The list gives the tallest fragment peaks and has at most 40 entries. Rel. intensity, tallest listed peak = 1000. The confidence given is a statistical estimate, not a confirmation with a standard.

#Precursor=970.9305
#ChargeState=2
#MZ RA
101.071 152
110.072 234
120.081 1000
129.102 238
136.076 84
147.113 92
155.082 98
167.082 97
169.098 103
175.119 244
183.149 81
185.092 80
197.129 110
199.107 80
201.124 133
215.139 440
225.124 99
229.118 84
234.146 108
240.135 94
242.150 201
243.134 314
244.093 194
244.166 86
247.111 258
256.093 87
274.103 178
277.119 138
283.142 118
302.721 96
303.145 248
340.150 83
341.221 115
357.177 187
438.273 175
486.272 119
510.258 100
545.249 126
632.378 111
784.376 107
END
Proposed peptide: EILQDAGFANGS[+79.9663]INGAHF (confidence 60%)
Neutral mass: 1939.846 Da
Fragment assignments:
m/z 303.15: y2
m/z 545.25: y5
m/z 243.13: b2
m/z 784.38: y8-H3PO4
m/z 225.12: b2-H2O
m/z 215.14: a2
m/z 244.09: int DAG
m/z 357.18: int LQD
m/z 101.07: immonium Q
m/z 110.07: immonium H
m/z 120.08: immonium F

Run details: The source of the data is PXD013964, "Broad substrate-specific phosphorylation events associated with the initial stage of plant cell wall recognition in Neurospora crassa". Taxon: Neurospora crassa. Sample details: strain: FGSC 2489; genotype: wild type; medium: Vogel's salts, pre-grown on 2% sucrose; treatment: D-galacturonic acid + L-rhamnose; dose: 1 mM each; time: 2 minute; extract: IMAC phosphopeptide enrichment. The proteins had been digested by trypsin. Which instrument? Q Exactive.